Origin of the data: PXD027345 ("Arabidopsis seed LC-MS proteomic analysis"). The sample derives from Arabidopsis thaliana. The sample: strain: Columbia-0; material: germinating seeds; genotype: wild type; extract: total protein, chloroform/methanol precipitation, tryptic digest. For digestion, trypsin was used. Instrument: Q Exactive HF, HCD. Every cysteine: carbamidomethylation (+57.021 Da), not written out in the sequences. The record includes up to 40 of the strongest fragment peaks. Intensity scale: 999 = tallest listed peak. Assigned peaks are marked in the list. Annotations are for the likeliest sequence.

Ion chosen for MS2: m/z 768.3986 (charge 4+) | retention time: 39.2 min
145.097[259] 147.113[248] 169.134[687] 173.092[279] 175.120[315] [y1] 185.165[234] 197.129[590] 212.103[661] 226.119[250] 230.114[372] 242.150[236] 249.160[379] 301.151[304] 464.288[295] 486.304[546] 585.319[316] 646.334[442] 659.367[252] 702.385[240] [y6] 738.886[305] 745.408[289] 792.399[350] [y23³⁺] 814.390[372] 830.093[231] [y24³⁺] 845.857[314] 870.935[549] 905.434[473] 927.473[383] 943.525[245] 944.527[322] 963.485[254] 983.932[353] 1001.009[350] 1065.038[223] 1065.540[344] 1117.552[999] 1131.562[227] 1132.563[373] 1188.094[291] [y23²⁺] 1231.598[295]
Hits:
1. IGDTPVIGAGTYANHLCAISATGKGEDIIR: weak